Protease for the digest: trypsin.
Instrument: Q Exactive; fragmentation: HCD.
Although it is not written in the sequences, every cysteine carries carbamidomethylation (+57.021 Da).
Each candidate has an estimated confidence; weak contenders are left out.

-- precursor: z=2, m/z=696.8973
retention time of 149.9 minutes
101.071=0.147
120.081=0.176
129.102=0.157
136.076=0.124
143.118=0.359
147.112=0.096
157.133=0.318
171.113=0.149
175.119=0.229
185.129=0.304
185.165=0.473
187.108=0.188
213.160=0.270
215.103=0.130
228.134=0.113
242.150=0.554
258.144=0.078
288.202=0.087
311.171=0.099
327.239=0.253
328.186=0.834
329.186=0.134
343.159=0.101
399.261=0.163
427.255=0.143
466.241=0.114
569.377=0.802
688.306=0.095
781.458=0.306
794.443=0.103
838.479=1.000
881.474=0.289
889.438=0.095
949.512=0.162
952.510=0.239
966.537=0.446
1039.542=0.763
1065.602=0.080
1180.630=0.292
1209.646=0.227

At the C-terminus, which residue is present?
R (arginine).

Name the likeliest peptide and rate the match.
VIDVQGPDPALLR (confidence 99%)

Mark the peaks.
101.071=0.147 immonium Q
120.081=0.176 n/a
129.102=0.157 n/a
136.076=0.124 n/a
143.118=0.359 n/a
147.112=0.096 n/a
157.133=0.318 n/a
171.113=0.149 n/a
175.119=0.229 y1
185.129=0.304 n/a
185.165=0.473 a2
187.108=0.188 int(DV-CO)
213.160=0.270 b2
215.103=0.130 int(DV)
228.134=0.113 int(VQ)
242.150=0.554 n/a
258.144=0.078 n/a
288.202=0.087 y2
311.171=0.099 n/a
327.239=0.253 n/a
328.186=0.834 b3
329.186=0.134 n/a
343.159=0.101 int(DVQ)
399.261=0.163 a4
427.255=0.143 b4
466.241=0.114 n/a
569.377=0.802 y5
688.306=0.095 n/a
781.458=0.306 y7
794.443=0.103 n/a
838.479=1.000 y8
881.474=0.289 n/a
889.438=0.095 n/a
949.512=0.162 y9-NH3
952.510=0.239 n/a
966.537=0.446 y9
1039.542=0.763 n/a
1065.602=0.080 y10
1180.630=0.292 y11
1209.646=0.227 n/a
Probable co-eluting peptide: ALGISASTYAQALK, 2+, precursor 697.39. Ions: y1 = 147.112 | b2 = 185.129 | b3 = 242.150 | y7 = 794.443 | y8 = 881.474 | y9 = 952.510 | y10 = 1039.542 | y12 = 1209.646